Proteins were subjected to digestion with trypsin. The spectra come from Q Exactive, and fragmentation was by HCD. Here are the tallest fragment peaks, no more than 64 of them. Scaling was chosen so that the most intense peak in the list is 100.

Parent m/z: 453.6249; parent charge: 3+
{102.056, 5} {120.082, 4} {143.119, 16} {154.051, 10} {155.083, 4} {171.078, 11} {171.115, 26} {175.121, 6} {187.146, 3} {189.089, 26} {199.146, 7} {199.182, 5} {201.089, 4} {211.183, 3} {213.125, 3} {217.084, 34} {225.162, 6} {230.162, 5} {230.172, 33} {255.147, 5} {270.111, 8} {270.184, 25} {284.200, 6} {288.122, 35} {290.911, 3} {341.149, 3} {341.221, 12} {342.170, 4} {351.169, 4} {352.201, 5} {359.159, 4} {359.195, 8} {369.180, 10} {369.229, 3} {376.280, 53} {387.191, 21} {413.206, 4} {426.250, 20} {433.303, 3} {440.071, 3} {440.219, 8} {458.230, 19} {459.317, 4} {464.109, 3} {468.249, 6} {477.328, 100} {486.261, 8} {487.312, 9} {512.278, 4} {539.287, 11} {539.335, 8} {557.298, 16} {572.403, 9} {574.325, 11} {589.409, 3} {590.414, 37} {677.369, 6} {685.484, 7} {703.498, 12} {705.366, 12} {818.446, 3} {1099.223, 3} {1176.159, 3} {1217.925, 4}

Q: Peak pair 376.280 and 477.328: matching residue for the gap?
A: The spacing of 101.048 matches threonine (T), whose residue mass is 101.048.

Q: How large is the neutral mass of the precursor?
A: 1357.853 Da, which is the difference m/z − 1.00728 multiplied by 3.

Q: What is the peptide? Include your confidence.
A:
1. SEAVVAVLLTK[TMT6plex]: confident

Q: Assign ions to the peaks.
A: 102.056 immonium E | 143.119 internal AV-CO | 171.115 internal AV | 189.089 a2 | 199.146 internal VV | 201.089 internal EA | 217.084 b2 | 230.162 y2-H2O^2 | 230.172 cleaved tag | 270.111 b3-H2O | 270.184 internal AVV | 284.200 internal AVL | 288.122 b3 | 341.221 internal AVVA | 359.195 a4 | 369.180 b4-H2O | 376.280 y1 | 387.191 b4 | 459.317 y2-H2O | 468.249 b5-H2O | 477.328 y2 | 486.261 b5 | 539.287 b6-H2O | 557.298 b6 | 572.403 y3-H2O | 590.414 y3 | 685.484 y4-H2O | 703.498 y4